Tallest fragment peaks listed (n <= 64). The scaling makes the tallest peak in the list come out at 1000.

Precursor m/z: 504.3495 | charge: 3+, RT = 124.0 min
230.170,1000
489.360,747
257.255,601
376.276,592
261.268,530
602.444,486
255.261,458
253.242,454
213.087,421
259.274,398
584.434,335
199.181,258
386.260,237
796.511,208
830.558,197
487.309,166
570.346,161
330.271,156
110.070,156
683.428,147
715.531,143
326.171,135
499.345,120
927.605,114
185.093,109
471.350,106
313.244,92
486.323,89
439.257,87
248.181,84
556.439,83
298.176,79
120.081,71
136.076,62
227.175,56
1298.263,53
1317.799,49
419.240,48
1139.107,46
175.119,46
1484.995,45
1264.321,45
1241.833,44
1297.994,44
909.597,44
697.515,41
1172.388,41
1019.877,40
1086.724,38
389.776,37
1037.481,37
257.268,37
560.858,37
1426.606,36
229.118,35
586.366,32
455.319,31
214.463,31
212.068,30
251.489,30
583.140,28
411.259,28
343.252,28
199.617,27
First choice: LLK(+229.16)PDILIK(+229.16)
Conf.: 99%
Also possible: -
Modified residues: a TMT 6/10/11-plex tag on K3 and a TMT 6/10/11-plex tag on K9; Elemental formula: C67[13C]8H133N13[15N]2O16; Theoretical neutral mass: 1510.0264 Da; Precursor error: +0.2 ppm; Matched intensity: 48%; Organism: Mytilus galloprovincialis; Stretches of unproven order: none
Interpreted peaks: 199.181 (a(2)), 227.175 (b(2)), 230.170 (whole tag), 326.171 (internal-PDI), 376.276 (y(1)), 439.257 (internal-PDIL), 471.350 (y(2)-H2O), 489.360 (y(2)), 556.439 (a(3)), 570.346 (internal-K(+229.16)PD), 584.434 (b(3)), 602.444 (y(3)), 683.428 (internal-LK(+229.16)PD), 697.515 (y(4)-H2O), 715.531 (y(4)), 796.511 (b(5)), 830.558 (y(5)), 909.597 (b(6)), 927.605 (y(6))

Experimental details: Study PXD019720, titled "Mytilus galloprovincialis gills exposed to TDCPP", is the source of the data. Sample source (organism): Mytilus galloprovincialis. Conditions of this sample: run type: fraction series; material: gills; mixed conditions: control, solvent control (acetone) and TDCPP 10 µg/L at 7 and 28 days; extract: high pH reversed-phase peptide fraction; fraction: fraction 7. The proteins underwent trypsin digestion. Spectra were acquired on LTQ Orbitrap Elite.